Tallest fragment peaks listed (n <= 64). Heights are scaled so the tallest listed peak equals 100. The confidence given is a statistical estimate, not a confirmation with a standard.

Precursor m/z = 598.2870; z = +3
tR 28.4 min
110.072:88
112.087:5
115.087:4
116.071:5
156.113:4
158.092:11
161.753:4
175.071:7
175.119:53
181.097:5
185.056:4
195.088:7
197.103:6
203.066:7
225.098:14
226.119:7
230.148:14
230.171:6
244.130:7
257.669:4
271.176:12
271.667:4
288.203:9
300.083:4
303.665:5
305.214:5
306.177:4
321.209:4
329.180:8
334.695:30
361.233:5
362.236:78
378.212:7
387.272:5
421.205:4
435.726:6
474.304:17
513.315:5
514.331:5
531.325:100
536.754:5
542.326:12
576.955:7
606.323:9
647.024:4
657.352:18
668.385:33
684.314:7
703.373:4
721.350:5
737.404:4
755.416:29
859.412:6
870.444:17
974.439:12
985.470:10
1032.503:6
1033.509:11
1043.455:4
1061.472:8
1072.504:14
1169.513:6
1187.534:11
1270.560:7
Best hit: (+304.21)-GPM(+15.99)DSDDSHGSVLR (0.99)
Mods: a TMTpro tag on the N-terminus and oxidation on M3
Precursor error: +0.5 ppm
Intensity explained: 85%
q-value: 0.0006
Organism: Homo sapiens
Precursor neutral mass: 1791.839 Da
Order not fixed by the main ion series: P2-M3
Ion assignments: 531.325 y5; 110.072 Imm-H; 362.236 b1; 175.119 y1; 668.385 y6; 334.695 y6 2+; 755.416 y7; 657.352 b4-CH4SO; 870.444 y8; 474.304 y4; 225.098 int(SH); 1072.504 y10; 974.439 b7-CH4SO; 271.176 y2-NH3; 542.326 b3-CH4SO; 158.092 y1-NH3; 1187.534 y11; 985.470 y9; 288.203 y2; 606.323 b3; 1061.472 b8-CH4SO; 1270.560 y12-CH4SO; 226.119 int(GSV-H2O); 175.071 int(DS-CO); 195.088 int(HG); 203.066 int(DS); 378.212 y7 2+; 244.130 int(GSV); 576.955 p-CH4SO 3+; 197.103 int(SH-CO); 435.726 y8 2+; 859.412 b6-CH4SO; 1169.513 y11-H2O; 513.315 y5-H2O; 387.272 y3; 305.214 cleaved tag; 721.350 b4; 112.087 Imm-R-NH3; 536.754 y10 2+; 737.404 y7-H2O; 185.056 int(DS-H2O)

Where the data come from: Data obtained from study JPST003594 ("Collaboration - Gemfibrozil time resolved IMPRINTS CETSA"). Biological source: Homo sapiens. Sample details: strain: PC3; fraction: 18. The digestion used trypsin. Fragment spectra were generated by HCD and measured on Q Exactive.